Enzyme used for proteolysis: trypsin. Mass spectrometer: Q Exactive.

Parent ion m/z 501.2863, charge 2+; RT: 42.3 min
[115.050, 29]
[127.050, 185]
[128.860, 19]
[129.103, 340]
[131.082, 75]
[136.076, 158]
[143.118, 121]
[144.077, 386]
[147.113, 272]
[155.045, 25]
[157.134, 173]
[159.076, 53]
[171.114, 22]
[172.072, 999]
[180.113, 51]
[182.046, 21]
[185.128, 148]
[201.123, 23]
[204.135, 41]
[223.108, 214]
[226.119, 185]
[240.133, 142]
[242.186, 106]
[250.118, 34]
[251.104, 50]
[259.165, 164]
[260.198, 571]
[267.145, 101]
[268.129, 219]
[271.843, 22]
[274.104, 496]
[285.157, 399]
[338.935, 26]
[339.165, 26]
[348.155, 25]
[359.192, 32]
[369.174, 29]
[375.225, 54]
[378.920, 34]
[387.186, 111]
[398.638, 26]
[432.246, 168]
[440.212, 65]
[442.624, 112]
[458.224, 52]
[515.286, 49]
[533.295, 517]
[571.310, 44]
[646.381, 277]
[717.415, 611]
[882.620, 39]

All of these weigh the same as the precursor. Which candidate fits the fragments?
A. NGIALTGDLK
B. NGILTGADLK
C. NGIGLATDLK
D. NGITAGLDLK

A.

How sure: 99%
Annotated peaks:
| m/z | ion |
|---|---|
| 147.113 | y1 |
| 260.198 | y2 |
| 375.225 | y3 |
| 432.246 | y4 |
| 533.295 | y5 |
| 646.381 | y6 |
| 717.415 | y7 |
| 172.072 | b2 |
| 285.157 | b3 |
| 129.103 | y1-H2O |
| 242.186 | y2-H2O |
| 515.286 | y5-H2O |
| 155.045 | b2-NH3 |
| 268.129 | b3-NH3 |
| 339.165 | b4-NH3 |
| 144.077 | a2 |
| 131.082 | int(TG-CO) |
| 143.118 | int(GI-CO) |
| 157.134 | int(IA-CO) |
| 159.076 | int(TG) |
| 171.114 | int(GI) |
| 185.128 | int(IA) |
| 274.104 | int(TGD) |
| 387.186 | int(LTGD) |